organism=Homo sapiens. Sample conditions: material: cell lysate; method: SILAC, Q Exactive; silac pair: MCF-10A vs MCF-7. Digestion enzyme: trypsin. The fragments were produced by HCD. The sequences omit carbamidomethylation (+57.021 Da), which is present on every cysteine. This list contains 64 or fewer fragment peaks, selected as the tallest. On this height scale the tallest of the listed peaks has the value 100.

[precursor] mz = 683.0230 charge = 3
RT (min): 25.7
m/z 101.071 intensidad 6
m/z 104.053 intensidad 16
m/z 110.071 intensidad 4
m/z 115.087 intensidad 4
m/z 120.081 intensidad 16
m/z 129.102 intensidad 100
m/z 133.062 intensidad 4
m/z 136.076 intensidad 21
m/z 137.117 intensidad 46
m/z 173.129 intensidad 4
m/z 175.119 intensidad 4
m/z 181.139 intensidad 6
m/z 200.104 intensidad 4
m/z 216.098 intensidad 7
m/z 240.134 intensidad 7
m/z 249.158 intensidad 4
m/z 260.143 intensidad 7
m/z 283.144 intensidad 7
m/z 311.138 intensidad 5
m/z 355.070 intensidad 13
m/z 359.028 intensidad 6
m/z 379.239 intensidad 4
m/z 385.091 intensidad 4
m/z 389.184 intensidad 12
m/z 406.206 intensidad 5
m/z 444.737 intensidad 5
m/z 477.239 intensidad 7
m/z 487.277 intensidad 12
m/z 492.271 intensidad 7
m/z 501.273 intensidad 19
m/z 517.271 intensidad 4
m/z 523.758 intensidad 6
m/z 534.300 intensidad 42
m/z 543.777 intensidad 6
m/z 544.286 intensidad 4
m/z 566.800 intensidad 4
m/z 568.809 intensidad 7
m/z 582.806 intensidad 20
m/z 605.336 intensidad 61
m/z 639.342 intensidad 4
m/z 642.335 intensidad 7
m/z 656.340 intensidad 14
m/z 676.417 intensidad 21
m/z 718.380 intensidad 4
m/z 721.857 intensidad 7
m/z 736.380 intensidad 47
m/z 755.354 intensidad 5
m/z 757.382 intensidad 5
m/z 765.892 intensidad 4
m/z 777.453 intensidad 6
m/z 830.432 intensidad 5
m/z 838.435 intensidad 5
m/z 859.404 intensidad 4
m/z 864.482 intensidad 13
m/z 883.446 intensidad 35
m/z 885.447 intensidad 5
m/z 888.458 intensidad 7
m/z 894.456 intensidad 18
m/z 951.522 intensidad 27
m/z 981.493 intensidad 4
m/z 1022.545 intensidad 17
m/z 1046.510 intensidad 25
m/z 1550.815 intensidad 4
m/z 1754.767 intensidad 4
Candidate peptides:
#1 MKEKQDKIYFMAGSSRK	firm
PTMs: none | Chemical formula: C89H147N25O26S2 | Calculated mass: 2046.0391 Da | Bond coverage: 10 of 16 | Protein's organism: Homo sapiens | Observed mass: 2046.047 Da
Peak labels:
- 101.071: Q immonium
- 104.053: M immonium
- 120.081: F immonium
- 129.102: y1-H2O
- 136.076: Y immonium
- 216.098: int. AGS
- 260.143: b2
- 283.144: int. YF-CO
- 311.138: int. YF
- 389.184: b3
- 444.737: b7²⁺
- 492.271: b8-H2O²⁺
- 501.273: b8²⁺
- 517.271: b4
- 523.758: y9²⁺
- 534.300: y5
- 582.806: b9²⁺
- 605.336: y6
- 639.342: y16³⁺
- 656.340: b10²⁺
- 721.857: b11²⁺
- 736.380: y7
- 757.382: b12²⁺
- 765.892: y13²⁺
- 883.446: y8
- 885.447: y15-H2O²⁺
- 888.458: b7
- 894.456: y15²⁺
- 1046.510: y9